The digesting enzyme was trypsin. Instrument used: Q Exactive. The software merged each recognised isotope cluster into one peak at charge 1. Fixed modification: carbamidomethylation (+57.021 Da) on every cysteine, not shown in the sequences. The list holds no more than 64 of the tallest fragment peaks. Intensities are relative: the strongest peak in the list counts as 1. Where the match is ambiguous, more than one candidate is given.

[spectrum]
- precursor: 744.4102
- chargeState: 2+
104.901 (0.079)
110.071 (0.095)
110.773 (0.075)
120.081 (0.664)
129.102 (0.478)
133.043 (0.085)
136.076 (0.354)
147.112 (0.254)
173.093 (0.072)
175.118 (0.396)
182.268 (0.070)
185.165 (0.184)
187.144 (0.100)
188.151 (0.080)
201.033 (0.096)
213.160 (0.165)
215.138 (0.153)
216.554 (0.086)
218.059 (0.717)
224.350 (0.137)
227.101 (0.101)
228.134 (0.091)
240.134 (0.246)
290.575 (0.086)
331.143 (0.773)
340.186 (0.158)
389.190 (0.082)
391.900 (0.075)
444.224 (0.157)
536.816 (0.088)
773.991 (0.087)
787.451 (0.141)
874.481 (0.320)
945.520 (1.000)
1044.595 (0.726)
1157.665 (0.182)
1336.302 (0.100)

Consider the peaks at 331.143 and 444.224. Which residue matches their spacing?
The observed gap, 113.081, agrees with the residue mass of leucine or isoleucine (L/I), 113.084.

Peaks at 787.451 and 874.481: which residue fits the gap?
That is a gap of 87.030, so it matches serine (S) (residue mass 87.032).

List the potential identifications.
GCILVASSPEILTK
Probability correct: 99%

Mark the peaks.
y1 = 147.11 | y7 = 787.45 | y8 = 874.48 | y9 = 945.52 | y10 = 1044.60 | y11 = 1157.67 | b2 = 218.06 | b3 = 331.14 | b4 = 444.22 | y1-H2O = 129.10 | internal LV-CO = 185.17 | internal LT-CO = 187.14 | internal LV = 213.16 | internal LT = 215.14 | internal PE = 227.10 | internal PEI = 340.19 | imm(C(cam)) = 133.04